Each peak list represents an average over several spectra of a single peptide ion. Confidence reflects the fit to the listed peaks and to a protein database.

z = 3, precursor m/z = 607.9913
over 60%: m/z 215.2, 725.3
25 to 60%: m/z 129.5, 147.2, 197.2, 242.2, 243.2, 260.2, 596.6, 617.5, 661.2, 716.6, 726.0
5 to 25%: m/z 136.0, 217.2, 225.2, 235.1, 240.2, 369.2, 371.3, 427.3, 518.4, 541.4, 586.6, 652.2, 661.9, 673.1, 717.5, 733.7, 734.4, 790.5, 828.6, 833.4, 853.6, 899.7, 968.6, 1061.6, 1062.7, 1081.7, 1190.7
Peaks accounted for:
* 147.2 = y1
* 215.2 = a2
* 225.2 = b2-H2O
* 242.2 = y2-H2O
* 243.2 = b2
* 260.2 = y2
* 371.3 = y3-H2O or b6²⁺
* 427.3 = y7²⁺
* 518.4 = y4
* 541.4 = y9²⁺
* 617.5 = y5
* 716.6 = y6
* 790.5 = y13²⁺
* 853.6 = y7
* 968.6 = y8
* 1081.7 = y9
Proposed peptides: {"ELIQQELDHVVEELK": 0.99}
Modifications: none
Cleavages seen: 9 of 14

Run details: Organism(s): Zea mays. Method used for fragmentation: HCD. Fragments were measured at unit resolution, so match them within 0.5 m/z.